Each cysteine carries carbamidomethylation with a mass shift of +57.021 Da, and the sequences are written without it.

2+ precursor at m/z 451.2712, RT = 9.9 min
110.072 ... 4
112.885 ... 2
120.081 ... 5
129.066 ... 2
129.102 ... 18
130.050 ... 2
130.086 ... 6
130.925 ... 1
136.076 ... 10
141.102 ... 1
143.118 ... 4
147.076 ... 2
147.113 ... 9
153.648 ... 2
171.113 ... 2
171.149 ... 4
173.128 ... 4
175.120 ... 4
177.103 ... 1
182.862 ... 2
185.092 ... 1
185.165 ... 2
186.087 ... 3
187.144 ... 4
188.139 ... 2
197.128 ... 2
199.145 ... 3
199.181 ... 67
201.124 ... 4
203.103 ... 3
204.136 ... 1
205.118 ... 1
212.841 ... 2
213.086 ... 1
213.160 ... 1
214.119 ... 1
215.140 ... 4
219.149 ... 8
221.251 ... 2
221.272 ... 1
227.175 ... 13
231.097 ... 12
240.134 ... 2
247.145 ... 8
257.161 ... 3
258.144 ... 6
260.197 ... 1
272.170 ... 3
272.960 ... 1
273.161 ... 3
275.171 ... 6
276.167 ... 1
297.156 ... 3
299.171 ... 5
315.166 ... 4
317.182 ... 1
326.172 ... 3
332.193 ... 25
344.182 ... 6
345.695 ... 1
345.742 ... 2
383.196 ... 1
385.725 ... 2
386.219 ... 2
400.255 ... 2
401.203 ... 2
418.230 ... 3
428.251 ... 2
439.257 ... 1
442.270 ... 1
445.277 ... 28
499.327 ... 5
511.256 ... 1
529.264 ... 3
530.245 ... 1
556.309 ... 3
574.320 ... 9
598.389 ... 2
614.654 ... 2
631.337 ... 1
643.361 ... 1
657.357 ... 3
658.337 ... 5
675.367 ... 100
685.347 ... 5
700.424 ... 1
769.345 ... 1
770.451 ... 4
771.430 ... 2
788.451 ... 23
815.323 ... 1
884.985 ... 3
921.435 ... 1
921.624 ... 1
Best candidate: IITEIGQK (confidence 99%)
Mods: none
Elemental formula: C40H72N10O13
Monoisotopic mass: 900.5280 Da
Matched intensity: 73%
Cleavages seen: 7 of 7
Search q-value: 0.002
From protein: Isocitrate dehydrogenase [NAD] subunit 1, mitochondrial (IDH1, P28834)
Protein positions: 208-215
Protein's organism: Saccharomyces cerevisiae
Observed mass: 900.528 Da
Termini: one end was not made by the enzyme
Annotated peaks: y1-H2O 129.102 | y1-NH3 130.086 | int(IG-CO) 143.118 | y1 147.113 | int(IG) 171.113 | int(GQ) 186.087 | int(IT-CO) 187.144 | int(IT-H2O) 197.128 | a2 199.181 | int(TE-CO) 203.103 | int(TE-H2O) 213.086 | int(IT) 215.140 | b2 227.175 | int(TE) 231.097 | y2-H2O 257.161 | y2-NH3 258.144 | y2 275.171 | int(IGQ) 299.171 | y3-NH3 315.166 | int(ITE-H2O) 326.172 | y3 332.193 | int(ITE) 344.182 | y7-H2O(2+) 385.725 | y7-NH3(2+) 386.219 | int(TEIG) 401.203 | y4-NH3 428.251 | b4-H2O 439.257 | p-H2O(2+) 442.270 | y4 445.277 | y5-H2O 556.309 | y5 574.320 | y6-H2O 657.357 | y6-NH3 658.337 | y6 675.367 | y7-NH3 771.430 | y7 788.451

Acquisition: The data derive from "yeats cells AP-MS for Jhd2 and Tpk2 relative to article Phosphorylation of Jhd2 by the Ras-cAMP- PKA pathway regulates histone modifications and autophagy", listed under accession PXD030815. The sample is from Saccharomyces cerevisiae. Sample conditions: material: affinity-purified protein complexes from cell lysate; medium: YPD rich medium; time: grown to OD600 1.0; extract: anti-FLAG or IgG bead affinity purification, on-bead trypsin digest. Proteins were subjected to digestion with trypsin. Mass spectrometer: Q Exactive HF. Fragmentation method: HCD.